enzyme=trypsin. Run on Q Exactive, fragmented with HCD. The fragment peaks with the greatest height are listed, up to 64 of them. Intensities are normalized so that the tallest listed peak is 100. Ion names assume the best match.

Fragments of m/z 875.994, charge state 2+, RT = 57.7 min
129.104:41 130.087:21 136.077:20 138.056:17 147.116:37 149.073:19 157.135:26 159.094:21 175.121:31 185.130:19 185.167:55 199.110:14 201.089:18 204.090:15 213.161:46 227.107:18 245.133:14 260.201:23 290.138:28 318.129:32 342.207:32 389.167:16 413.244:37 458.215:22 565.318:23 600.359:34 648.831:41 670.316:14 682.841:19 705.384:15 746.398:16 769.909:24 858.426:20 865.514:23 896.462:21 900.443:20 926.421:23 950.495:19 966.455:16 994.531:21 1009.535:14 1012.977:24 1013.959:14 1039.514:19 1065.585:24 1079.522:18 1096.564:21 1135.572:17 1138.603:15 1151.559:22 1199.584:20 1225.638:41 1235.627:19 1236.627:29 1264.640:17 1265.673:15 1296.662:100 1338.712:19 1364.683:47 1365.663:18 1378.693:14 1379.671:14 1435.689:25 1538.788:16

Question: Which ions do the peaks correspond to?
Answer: y1 at 147.116, y2 at 260.201, y7 at 865.514, y9 at 1065.585, y10 at 1225.638, y11 at 1338.712, y12^2 at 705.384, y13 at 1538.788, y13^2 at 769.909, b2 at 213.161, b3 at 342.207, b4 at 413.244, b10 at 1151.559, b11 at 1264.640, b12 at 1378.693, b13^2 at 746.398, y1-18 at 129.104, y1-17 at 130.087, a2 at 185.167

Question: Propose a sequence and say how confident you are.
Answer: LVEALC(+57.02)AEHQINLIK, firm, 99%

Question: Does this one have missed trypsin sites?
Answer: None.

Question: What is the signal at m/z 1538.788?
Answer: The peak at m/z 1538.788 comes from y13, that is, the last 13 residues (EALCAEHQINLIK), charge 1+.

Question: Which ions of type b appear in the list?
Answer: b2, b3, b4, b10, b11, b12 and b13.

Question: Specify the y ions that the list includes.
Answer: y1, y2, y7, y9, y10, y11, y12 and y13.